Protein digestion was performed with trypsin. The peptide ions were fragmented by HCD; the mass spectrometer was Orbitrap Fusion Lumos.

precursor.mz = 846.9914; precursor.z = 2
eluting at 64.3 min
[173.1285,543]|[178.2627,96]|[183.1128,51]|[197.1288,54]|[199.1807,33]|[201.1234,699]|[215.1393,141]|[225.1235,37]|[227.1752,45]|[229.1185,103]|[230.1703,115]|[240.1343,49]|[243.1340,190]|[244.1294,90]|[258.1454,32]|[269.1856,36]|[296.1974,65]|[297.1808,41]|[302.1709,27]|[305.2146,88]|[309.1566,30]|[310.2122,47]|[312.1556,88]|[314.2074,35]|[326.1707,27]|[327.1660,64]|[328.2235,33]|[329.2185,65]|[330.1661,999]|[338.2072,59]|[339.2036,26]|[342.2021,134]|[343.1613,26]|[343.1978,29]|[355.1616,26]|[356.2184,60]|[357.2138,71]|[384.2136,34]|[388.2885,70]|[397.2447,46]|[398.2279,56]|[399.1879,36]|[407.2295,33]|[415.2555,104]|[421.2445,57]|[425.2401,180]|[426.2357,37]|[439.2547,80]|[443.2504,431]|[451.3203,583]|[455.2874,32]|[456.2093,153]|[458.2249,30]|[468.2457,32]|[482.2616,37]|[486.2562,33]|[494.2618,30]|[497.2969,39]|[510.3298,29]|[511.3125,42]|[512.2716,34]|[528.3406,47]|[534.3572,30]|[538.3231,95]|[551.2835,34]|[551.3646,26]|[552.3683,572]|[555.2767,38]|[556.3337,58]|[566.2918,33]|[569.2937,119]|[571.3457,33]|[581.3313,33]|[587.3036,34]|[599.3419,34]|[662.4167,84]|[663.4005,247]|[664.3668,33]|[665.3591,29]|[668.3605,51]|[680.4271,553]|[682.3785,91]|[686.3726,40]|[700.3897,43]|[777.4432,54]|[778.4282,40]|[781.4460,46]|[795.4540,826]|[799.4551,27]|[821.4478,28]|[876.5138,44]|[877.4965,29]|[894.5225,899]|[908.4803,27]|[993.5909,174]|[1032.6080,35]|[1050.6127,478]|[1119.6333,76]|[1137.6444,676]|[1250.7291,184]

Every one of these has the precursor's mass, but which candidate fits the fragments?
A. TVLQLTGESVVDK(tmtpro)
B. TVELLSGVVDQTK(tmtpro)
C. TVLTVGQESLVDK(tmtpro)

Option: B; peptide: TVELLSGVVDQTK(tmtpro). Matched ions (b and y): 3 for A, 16 for B and 5 for C.

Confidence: 99%
Ions assigned: b3 (330.1661) | y5 (894.5225) | y4 (795.4540) | b2 (201.1234) | y8 (1137.6444) | y1 (451.3203) | y2 (552.3683) | y3 (680.4271) | a2 (173.1285) | y7 (1050.6127) | b4 (443.2504) | y3-NH3 (663.4005) | EL internal (243.1340) | y9 (1250.7291) | b4-H2O (425.2401) | y6 (993.5909) | EL-CO internal (215.1393) | VEL internal (342.2021) | a4 (415.2555) | VE internal (229.1185) | b5-H2O (538.3231) | b7-H2O (682.3785) | SGV internal (244.1294) | cleaved tag (305.2146) | b3-H2O (312.1556) | y3-H2O (662.4167) | y8-H2O (1119.6333) | LSGV internal (357.2138) | LLS-H2O internal (296.1974) | ELL internal (356.2184) | ELL-H2O internal (338.2072) | b5 (556.3337) | y4-H2O (777.4432) | b2-H2O (183.1128) | LSG-H2O internal (240.1343) | a5 (528.3406) | b8-H2O (781.4460) | LL internal (227.1752) | y5-H2O (876.5138) | b7 (700.3897) | y4-NH3 (778.4282) | y6^2 (497.2969) | EL-H2O internal (225.1235) | y7-H2O (1032.6080) | LLS internal (314.2074) | LL-CO internal (199.1807) | VELL internal (455.2874) | LSG internal (258.1454) | y2-H2O (534.3572) | y5-NH3 (877.4965) | SGVV internal (343.1978) | b8 (799.4551) | a3 (302.1709) | VDQ internal (343.1613)